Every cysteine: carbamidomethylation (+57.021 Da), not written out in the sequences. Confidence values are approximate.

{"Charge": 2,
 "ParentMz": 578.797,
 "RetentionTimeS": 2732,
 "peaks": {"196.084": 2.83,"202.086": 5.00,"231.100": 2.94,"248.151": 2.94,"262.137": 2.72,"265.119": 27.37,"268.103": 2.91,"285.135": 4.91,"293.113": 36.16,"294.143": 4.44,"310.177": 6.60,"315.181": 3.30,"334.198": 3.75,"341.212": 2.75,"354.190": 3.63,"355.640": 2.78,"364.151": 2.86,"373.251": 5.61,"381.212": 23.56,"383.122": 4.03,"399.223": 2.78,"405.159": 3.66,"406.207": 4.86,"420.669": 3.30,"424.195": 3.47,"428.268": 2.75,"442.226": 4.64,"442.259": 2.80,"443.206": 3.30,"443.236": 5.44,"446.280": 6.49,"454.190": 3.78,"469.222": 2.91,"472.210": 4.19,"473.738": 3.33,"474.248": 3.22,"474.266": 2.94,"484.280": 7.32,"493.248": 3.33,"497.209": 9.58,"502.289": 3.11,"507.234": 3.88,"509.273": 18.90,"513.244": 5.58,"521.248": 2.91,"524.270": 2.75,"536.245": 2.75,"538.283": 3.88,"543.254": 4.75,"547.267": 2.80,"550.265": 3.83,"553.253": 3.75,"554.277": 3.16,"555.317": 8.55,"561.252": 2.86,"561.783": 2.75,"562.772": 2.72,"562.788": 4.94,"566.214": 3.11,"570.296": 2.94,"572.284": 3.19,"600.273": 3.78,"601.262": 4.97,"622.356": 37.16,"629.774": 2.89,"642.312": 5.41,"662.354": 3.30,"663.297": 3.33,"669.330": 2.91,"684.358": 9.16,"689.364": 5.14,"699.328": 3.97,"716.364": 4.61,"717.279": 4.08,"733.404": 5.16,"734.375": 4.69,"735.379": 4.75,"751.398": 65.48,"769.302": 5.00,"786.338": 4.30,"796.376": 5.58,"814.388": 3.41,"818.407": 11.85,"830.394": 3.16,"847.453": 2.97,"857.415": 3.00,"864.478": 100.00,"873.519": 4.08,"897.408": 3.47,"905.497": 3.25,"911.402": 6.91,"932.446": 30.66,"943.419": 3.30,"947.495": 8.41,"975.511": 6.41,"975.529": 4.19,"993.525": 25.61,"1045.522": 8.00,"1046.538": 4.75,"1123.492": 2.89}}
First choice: YEIELQAYK - high
Elemental formula: C54H81N11O17 | Intensity explained: 49% | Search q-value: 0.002 | Measured neutral mass: 1155.579 Da
Annotation: 265.119 a2; 293.113 b2; 310.177 y2; 381.212 y3; 442.226 int ELQA; 484.280 int IELQ; 509.273 y4; 622.356 y5; 734.375 y6-NH3; 751.398 y6; 830.394 b7-NH3; 847.453 y7-NH3; 864.478 y7; 975.511 y8-H2O; 993.525 y8

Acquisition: The biological material was derived from Adineta vaga. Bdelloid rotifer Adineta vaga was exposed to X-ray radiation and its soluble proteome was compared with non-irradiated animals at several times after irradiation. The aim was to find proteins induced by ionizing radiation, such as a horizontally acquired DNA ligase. The protease here was trypsin. Spectrometer: timsTOF Pro.